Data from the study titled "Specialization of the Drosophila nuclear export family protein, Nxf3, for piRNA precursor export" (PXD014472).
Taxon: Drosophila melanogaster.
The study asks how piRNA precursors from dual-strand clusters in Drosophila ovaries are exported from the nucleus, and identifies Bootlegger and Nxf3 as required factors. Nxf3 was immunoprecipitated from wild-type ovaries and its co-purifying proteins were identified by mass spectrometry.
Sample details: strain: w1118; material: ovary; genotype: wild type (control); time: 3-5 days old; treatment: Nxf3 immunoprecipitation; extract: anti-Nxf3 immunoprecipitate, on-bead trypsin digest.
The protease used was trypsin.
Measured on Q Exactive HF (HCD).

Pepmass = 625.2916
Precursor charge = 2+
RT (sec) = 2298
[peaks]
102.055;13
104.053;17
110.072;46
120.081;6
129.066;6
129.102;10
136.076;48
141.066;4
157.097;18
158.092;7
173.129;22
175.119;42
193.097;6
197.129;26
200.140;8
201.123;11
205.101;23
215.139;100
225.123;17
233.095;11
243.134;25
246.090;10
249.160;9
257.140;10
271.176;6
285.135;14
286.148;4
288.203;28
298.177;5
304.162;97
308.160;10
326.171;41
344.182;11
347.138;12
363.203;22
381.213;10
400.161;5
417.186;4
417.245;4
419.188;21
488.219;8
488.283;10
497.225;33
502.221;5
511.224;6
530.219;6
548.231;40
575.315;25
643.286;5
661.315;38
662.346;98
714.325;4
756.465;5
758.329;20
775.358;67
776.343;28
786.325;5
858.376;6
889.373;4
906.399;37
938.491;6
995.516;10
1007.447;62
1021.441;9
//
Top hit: ELTMNIEDER (confidence 99%)
Modifications: none
Calculated mass: 1248.5656 Da
Mass error: +2.4 ppm
Matched intensity: 55%
Bond coverage: 8 of 9
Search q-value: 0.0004
Peak identities: 175.119 is y1, 304.162 is y2, 419.188 is y3, 548.231 is y4, 661.315 is y5, 775.358 is y6, 906.399 is y7, 1007.447 is y8, 243.134 is b2, 344.182 is b3, 158.092 is y1-17, 286.148 is y2-18, 530.219 is y4-18, 758.329 is y6-17, 889.373 is y7-17, 225.123 is b2-18, 326.171 is b3-18, 102.055 is a1, 215.139 is a2, 205.101 is int(TM-28), 233.095 is int(TM), 246.090 is int(MN), 347.138 is int(TMN), 488.219 is int(MNIE), 104.053 is immonium M